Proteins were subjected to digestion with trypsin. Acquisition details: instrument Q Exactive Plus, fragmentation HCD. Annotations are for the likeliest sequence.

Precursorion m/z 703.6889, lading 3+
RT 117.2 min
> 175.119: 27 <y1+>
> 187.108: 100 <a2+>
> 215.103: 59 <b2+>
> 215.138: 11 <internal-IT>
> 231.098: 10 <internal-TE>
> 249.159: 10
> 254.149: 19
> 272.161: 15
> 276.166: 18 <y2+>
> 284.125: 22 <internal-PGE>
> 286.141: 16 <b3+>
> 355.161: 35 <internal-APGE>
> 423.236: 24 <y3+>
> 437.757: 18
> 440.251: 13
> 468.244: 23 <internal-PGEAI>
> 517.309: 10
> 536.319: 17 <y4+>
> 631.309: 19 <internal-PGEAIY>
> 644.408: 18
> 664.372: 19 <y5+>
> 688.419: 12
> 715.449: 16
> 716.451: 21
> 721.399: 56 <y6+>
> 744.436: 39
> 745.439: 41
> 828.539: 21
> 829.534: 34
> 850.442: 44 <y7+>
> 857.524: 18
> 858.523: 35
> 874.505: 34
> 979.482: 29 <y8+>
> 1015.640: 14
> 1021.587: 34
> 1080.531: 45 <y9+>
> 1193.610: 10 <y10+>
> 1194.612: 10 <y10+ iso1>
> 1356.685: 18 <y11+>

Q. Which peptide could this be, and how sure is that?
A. DVAPGEAIYITEEGQLFTR
Reliability: 99%

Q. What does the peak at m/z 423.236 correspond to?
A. The identity of the m/z 423.236 peak is y3+: the last 3 residues (FTR), charge 1+.